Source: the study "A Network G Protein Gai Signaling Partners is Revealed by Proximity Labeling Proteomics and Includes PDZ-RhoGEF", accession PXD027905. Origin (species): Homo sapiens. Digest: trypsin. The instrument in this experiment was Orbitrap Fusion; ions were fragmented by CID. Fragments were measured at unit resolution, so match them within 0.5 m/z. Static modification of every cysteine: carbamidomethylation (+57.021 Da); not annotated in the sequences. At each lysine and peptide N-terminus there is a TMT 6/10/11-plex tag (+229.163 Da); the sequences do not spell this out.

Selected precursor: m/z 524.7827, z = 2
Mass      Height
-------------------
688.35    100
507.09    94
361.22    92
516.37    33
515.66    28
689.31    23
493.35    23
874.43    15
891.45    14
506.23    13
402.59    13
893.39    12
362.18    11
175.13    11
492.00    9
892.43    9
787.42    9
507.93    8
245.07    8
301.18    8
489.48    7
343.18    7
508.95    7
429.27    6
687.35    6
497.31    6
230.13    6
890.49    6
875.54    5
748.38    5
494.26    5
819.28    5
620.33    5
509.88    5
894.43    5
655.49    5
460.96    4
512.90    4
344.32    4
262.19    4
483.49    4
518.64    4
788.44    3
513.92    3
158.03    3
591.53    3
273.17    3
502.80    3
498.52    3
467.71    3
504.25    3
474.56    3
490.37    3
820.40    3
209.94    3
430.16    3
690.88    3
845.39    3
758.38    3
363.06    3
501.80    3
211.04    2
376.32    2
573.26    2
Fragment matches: 175.13 y1 | 262.19 y2 | 273.17 a1 | 301.18 b1 | 343.18 y3-18 | 361.22 y3 | 362.18 y3 isotope | 429.27 b2 | 515.66 p-18^2+ | 573.26 b4 | 620.33 y6 | 688.35 b5 | 689.31 b5 isotope | 748.38 y7 | 787.42 b6 | 788.44 b6 isotope | 874.43 b7 | 875.54 b7 isotope
Sequences that fit: {"AQSGDVSR": "confident, 99%"}
Mods: only the fixed ones
Calculated mass: 1047.5512 Da
Precursor error: -0.3 ppm
Explained intensity: 48%
Cleavages seen: 6 of 7
From protein: Ubiquitin carboxyl-terminal hydrolase 34 (USP34, Q70CQ2)
Residues: 1108-1115
Species: Homo sapiens
Order not shown by the fragments: S3-G4